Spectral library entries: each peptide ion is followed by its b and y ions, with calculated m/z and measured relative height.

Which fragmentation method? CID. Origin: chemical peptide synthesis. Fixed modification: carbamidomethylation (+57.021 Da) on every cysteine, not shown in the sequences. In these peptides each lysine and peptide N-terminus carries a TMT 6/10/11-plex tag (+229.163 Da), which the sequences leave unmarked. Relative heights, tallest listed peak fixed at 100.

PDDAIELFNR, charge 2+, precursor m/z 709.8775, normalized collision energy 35
289.162 1 y2
436.230 4 y3
442.250 41 b2
549.314 40 y4
557.277 98 b3
628.314 15 b4
678.357 11 y5
741.398 16 b5
791.441 5 y6
862.478 100 y7
870.441 51 b6
977.505 45 y8
983.525 22 b7
1092.532 3 y9
1130.593 11 b8
1244.636 15 b9

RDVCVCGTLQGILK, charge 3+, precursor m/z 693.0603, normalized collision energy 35
251.153 4 b2^2
300.687 2 b3^2
376.276 41 y1
380.702 2 b4^2
386.271 4 b1
394.266 1 y5^2
430.237 4 b5^2
489.360 82 y2
501.298 12 b2
510.252 10 b6^2
529.842 1 y8^2
538.763 9 b7^2
589.286 23 b8^2
600.367 5 b3
602.444 24 y3
609.858 6 y9^2
645.828 51 b9^2
659.465 100 y4
709.858 83 b10^2
738.368 76 b11^2
739.407 21 y11^2
760.397 2 b4
787.524 35 y5
788.941 15 y12^2
794.910 70 b12^2
851.453 33 b13^2
859.466 8 b5
900.608 10 y6
1001.656 2 y7
1019.496 2 b6
1058.677 5 y8
1076.518 3 b7
1177.566 6 b8
1218.708 2 y9
1290.650 7 b9
1475.730 2 b11

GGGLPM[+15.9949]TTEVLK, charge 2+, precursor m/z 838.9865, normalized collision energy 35
287.192 5 b1
344.213 6 b2
376.276 37 y1
401.235 33 b3
489.360 30 y2
514.319 100 b4
582.331 4 y8^2
588.428 28 y3
611.371 4 b5
667.384 2 y10^2
695.894 2 y11^2
717.471 12 y4
758.407 8 b6
818.518 20 y5
859.455 6 b7
919.566 11 y6
960.502 4 b8
1066.602 2 y7
1089.545 17 b9
1163.654 90 y8
1188.613 18 b10
1276.738 2 y9
1301.697 24 b11
1333.760 2 y10
1390.781 4 y11

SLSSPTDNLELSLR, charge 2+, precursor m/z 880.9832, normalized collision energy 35
288.203 1 y2
317.202 13 b1
375.235 3 y3
430.286 18 b2
488.319 23 y4
517.318 25 b3
604.350 31 b4
617.362 4 y5
730.446 4 y6
802.451 6 b6
844.489 100 y7
917.478 80 b7
959.516 4 y8
1031.521 10 b8
1060.563 3 y9
1144.605 8 b9
1157.616 50 y10
1244.648 24 y11
1273.647 25 b10
1331.680 30 y12
1386.731 9 b11
1444.764 14 y13
1473.763 4 b12
1586.848 5 b13